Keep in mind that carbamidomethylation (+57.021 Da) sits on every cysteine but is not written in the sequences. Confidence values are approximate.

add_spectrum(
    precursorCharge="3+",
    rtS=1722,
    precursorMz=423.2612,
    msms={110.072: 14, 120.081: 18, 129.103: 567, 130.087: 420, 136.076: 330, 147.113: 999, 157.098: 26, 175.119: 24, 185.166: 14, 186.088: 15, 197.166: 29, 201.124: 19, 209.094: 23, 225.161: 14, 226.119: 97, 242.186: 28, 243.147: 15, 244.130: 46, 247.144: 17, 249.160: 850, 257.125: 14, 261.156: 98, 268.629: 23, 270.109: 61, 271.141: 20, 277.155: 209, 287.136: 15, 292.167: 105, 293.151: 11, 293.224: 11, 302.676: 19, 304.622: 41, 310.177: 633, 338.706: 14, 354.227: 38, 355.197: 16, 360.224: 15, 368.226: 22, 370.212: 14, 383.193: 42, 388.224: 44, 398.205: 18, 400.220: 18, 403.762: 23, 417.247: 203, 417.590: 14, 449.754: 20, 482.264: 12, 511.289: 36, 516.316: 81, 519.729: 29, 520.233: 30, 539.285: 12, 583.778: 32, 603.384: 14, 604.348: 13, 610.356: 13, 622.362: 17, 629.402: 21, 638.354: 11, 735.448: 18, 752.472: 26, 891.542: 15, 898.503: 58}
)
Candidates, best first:
1) KLKPGDLVGVNK | very strong
Share of listed intensity explained: 50% | Bonds covered: 8 of 11 | Protein: 26S proteasome regulatory subunit 6A (PSMC3, P17980) | Location: 144-155 | Organism: Homo sapiens | Measured neutral mass: 1266.762 Da
Peak labels: 129.103 -> y1-18, 130.087 -> y1-17, 147.113 -> y1, 225.161 -> b2-17, 242.186 -> b2, 243.147 -> y2-18, 244.130 -> y2-17, 261.156 -> y2, 270.109 -> int. PGD, 271.141 -> int. GVN, 360.224 -> y3, 368.226 -> b7-17^2, 370.212 -> int. VGVN, 383.193 -> int. PGDL, 398.205 -> int. KPGD, 400.220 -> y4-17, 417.247 -> y4, 417.590 -> precursor-17^3, 449.754 -> y9^2, 482.264 -> int. PGDLV, 516.316 -> y5, 539.285 -> int. PGDLVG, 622.362 -> b6-17, 629.402 -> y6, 735.448 -> b7-17, 752.472 -> b7, 891.542 -> b9-17, 898.503 -> y9

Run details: Material from Homo sapiens was analysed. The data were collected using HCD fragmentation.